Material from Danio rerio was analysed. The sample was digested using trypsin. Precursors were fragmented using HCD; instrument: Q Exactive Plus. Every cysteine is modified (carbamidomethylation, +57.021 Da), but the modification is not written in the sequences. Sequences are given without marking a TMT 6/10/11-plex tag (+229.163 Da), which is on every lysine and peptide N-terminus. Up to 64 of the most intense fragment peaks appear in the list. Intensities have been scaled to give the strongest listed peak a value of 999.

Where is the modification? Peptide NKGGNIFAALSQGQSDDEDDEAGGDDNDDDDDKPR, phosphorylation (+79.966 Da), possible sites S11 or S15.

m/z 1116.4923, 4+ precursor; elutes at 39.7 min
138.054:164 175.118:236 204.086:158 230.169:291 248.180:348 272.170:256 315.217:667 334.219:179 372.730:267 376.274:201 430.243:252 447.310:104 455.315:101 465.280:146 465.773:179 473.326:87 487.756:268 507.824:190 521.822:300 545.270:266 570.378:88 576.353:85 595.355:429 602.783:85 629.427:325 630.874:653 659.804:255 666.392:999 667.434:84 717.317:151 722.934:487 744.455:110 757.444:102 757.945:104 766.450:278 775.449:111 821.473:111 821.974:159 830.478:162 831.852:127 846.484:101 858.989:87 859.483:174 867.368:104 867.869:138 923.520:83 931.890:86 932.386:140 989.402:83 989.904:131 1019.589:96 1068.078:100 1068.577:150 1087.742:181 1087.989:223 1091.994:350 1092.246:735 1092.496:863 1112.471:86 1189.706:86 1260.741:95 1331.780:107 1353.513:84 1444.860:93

Site = S15; peptide = NKGGNIFAALSQGQS[Phospho]DDEDDEAGGDDNDDDDDKPR. With the modification on S15 there is a fit to b11^2 at 766.450, b12^2 at 830.478 and b13^2 at 858.989; with it on S11 there is not.

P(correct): 98%
Peaks accounted for:
ion	m/z
b9^2	666.392
parent-H3PO4^4 iso2	1092.496
parent-H3PO4^4 iso1	1092.246
y3^2	315.217
b8^2	630.874
b10^2	722.934
b7^2	595.355
parent-H3PO4^4	1091.994
y3	629.427
b6^2	521.822
whole tag	230.169
b11^2	766.450
y6^2	487.756
y4^2	372.730
y7^2	545.270
y2	272.170
y9^2	659.804
y5^2	430.243
y1	175.118
y5	859.483
b12^2	830.478
b12-H2O^2 iso1	821.974
y10^2	717.317
b5^2	465.280
y15^2 iso1	932.386
y14^2 iso1	867.869
y16^2 iso1	989.904
y13^2	831.852
b12-H2O^2	821.473
y4	744.455
b9	1331.780
b11-H2O^2 iso1	757.945
y14^2	867.368
b11-H2O^2	757.444
internal KP	455.315
b8	1260.741
b10	1444.860
b13^2	858.989
y15^2	931.890
b7	1189.706
y8^2	602.783
y23-H3PO4^2	1353.513
y16^2	989.402